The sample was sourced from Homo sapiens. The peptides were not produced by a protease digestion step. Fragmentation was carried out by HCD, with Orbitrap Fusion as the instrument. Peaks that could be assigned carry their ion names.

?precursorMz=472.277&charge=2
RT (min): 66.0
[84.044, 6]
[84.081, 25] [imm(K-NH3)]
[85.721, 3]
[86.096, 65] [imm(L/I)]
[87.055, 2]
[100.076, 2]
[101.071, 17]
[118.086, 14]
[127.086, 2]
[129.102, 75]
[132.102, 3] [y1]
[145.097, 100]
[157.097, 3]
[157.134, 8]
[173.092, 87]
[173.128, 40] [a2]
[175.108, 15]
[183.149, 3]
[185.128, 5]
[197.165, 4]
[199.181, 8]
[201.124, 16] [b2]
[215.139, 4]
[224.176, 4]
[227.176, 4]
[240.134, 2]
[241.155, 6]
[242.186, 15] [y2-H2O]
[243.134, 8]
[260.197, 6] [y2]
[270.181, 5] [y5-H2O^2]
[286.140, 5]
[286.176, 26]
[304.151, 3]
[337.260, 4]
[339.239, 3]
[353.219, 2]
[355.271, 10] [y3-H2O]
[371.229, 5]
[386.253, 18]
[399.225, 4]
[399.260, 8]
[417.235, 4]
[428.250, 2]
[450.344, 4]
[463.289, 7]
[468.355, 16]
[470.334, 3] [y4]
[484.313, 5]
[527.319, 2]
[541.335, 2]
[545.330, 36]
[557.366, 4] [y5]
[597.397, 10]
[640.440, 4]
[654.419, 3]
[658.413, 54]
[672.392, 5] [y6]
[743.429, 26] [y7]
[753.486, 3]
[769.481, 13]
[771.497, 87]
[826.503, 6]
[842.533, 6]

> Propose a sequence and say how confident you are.
SLADSPLKL
P(correct): 99%
Likely interfering peptide: TALLKIEGV (2+), giving y1 118.086, b2 173.092, y2 175.108, b3 286.176, y3 304.151, b4 399.260, y4 417.235, y5 545.330, b6 640.440, y6 658.413, b7 769.481, y7 771.497, b8 826.503, y8 842.533